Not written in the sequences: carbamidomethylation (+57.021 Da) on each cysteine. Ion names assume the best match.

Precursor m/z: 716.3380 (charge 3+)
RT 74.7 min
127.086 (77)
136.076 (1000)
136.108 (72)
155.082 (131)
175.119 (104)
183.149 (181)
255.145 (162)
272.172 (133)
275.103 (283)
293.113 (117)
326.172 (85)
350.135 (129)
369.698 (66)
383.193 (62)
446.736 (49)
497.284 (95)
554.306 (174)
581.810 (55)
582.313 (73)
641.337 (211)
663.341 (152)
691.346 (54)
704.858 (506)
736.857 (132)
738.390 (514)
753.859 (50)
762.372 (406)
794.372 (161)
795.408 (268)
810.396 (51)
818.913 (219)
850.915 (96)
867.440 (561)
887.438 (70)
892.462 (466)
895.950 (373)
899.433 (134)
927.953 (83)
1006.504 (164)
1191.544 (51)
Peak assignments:
mz,ion
175.12,y_1
272.17,y_2
497.28,y_4
554.31,y_5
641.34,y_6
738.39,y_7
369.70,y_7^2
795.41,y_8
892.46,y_9
446.74,y_9^2
1006.50,y_10
581.81,y_11^2
663.34,y_12^2
736.86,y_13^2
794.37,y_14^2
850.92,y_15^2
899.43,y_16^2
927.95,y_17^2
293.11,b_2
350.14,b_3
255.15,y_2-NH3
704.86,y_13-CH4SO^2
762.37,y_14-CH4SO^2
818.91,y_15-CH4SO^2
867.44,y_16-CH4SO^2
895.95,y_17-CH4SO^2
275.10,b_2-H2O
1191.54,b_10-CH4SO
127.09,int. GP-CO
155.08,int. GP
326.17,int. PLD
383.19,int. GPLD
136.08,immonium Y
582.31,y_11^2 13C
Best candidate: [+42.0106]-SYGPLDM[+15.9949]YRNPGPSGPQPR
P(correct): 0.99
Precursor mass error: +0.9 ppm | Share of listed intensity explained: 94% | Bonds covered: 16 of 18 | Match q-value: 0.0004 | Protein: Syntaxin-12 (Stx12, Q9ER00) | Protein positions: 2-20 | Neutral mass: 2145.992 Da | Stretches of unproven order: S1-Y2, P16-Q17

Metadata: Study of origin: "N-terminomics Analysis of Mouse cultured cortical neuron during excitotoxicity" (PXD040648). Sample: Mus musculus. Recorded for this sample: strain: C57BL/6; material: primary cortical neurons (embryonic, 7 days in vitro); medium: neurobasal medium with B27; extract: N-terminal peptide enrichment (TAILS); fraction: fraction 1. The peptides result from digestion with trypsin. The spectra come from LTQ Orbitrap, and fragmentation was by HCD.